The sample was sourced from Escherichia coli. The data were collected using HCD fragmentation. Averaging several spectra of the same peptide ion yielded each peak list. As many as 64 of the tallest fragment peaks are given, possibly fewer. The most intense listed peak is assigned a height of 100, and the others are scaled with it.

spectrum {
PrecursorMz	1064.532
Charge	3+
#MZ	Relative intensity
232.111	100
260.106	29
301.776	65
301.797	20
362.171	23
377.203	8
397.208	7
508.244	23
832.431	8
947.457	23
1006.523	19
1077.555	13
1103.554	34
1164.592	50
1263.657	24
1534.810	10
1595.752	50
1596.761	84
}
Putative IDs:
1) C(cam)VPLADHQSLNHADVSALVSAGQTLVMTEK: highly likely
Modified residues: carbamidomethylation on C1; Calculated mass: 3190.5751 Da; Species: Escherichia coli; Residues whose order the peaks leave open: C1-V2, P3-V15, S16-L18, G22-V26, T28-K30
Ions assigned:
| m/z | ion |
|---|---|
| 377.20 | y3 +TEK |
| 508.24 | y4 +M |
| 1006.52 | y9 |
| 1077.56 | y10 +A |
| 1164.59 | y11 +S |
| 1263.66 | y12 +V |
| 1534.81 | y15 +SAL |
| 260.11 | b2 +C(cam)V |
| 232.11 | a2 |
| 397.21 | int. PLAD |